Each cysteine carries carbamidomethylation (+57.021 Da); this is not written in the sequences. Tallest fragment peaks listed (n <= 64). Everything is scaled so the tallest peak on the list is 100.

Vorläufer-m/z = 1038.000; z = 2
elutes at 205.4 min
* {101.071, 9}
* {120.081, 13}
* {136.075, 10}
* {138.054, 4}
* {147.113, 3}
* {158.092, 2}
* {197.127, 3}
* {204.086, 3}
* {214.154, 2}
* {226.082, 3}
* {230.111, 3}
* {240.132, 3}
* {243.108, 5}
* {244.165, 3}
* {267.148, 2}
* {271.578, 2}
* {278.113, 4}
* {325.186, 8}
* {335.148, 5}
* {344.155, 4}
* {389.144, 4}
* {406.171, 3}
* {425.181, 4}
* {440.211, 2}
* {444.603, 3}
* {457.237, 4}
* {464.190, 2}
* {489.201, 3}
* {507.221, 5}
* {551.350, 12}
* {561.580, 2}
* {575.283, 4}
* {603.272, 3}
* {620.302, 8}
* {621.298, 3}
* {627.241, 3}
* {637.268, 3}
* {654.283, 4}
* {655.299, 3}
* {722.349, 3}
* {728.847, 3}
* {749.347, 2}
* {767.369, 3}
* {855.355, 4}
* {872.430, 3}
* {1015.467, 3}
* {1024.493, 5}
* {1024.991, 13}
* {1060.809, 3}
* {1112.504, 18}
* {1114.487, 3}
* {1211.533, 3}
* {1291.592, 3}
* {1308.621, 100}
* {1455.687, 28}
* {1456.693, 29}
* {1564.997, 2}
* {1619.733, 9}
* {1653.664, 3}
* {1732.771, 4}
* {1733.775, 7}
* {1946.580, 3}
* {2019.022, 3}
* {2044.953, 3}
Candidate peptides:
- ITQNYFPVGTVVEYECR (confidence 0.99)
Formula: C93H139N23O29S
Calculated monoisotopic mass: 2073.9830 Da
Share of listed intensity explained: 66%
From protein: Complement decay-accelerating factor (CD55, P08174)
Residues: 114-130
Taxon: Homo sapiens
Observed mass: 2073.985 Da
Explained peaks: 101.07 imm(Q) | 120.08 imm(F) | 136.08 imm(Y) | 158.09 y1-NH3 | 197.13 b2-H2O | 230.11 internal TQ | 243.11 internal QN | 278.11 internal NY | 325.19 b3-H2O | 335.15 y2 | 344.16 internal TQN | 406.17 internal QNY | 425.18 internal NYF | 440.21 b4-NH3 | 457.24 b4 | 464.19 y3 | 507.22 internal TQNY | 603.27 b5-NH3 | 620.30 b5 | 767.37 b6 | 855.36 y6 | 1112.50 y9 | 1291.59 y11-NH3 | 1308.62 y11 | 1455.69 y12 | 1456.69 y12 iso1

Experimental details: The sample was taken from Homo sapiens. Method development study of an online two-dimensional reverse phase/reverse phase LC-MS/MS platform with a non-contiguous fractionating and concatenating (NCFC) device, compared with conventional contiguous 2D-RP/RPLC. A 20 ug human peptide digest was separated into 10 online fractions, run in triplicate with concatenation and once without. Sample details: fraction: 01. Tandem mass spectra were obtained by HCD.